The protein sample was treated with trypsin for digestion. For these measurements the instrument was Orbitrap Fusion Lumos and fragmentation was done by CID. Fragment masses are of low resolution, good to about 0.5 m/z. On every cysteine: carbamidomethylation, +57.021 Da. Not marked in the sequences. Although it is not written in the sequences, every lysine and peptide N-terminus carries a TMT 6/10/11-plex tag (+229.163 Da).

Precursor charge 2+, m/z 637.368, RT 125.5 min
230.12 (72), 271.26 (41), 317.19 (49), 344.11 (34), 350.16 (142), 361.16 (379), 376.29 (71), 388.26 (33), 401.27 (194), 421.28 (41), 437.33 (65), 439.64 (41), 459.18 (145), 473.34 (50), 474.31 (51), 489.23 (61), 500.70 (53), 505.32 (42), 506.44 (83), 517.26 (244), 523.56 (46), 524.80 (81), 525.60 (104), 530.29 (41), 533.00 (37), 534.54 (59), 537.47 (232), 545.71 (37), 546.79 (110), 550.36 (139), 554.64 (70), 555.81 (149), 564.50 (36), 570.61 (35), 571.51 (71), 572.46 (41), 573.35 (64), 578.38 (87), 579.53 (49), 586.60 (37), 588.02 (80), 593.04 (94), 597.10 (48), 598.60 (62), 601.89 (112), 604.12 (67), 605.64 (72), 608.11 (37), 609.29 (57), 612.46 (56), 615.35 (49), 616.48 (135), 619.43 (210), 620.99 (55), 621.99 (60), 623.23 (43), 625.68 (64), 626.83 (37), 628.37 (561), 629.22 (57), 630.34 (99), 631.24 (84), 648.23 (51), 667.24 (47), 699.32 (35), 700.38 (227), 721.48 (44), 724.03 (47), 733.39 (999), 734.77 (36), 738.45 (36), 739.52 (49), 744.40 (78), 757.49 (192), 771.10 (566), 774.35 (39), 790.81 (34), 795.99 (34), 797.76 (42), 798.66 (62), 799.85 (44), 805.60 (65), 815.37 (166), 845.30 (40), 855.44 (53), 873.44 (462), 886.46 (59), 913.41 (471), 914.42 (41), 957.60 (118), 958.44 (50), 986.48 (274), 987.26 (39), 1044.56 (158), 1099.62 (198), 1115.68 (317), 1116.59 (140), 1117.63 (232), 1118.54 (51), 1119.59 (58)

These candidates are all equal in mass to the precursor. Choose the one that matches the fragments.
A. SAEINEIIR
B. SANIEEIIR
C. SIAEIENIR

Candidate A, SAEINEIIR.

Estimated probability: 0.99
Matched peaks:
401.27,y(3)
530.29,y(4)
757.49,y(6)
886.46,y(7)
957.60,y(8)
317.19,b(1)
388.26,b(2)
517.26,b(3)
630.34,b(4)
744.40,b(5)
873.44,b(6)
986.48,b(7)
1099.62,b(8)
739.52,y(6)-H2O
855.44,b(6)-H2O
489.23,a(3)
628.37,prec-H2O(2+)
958.44,y(8)+i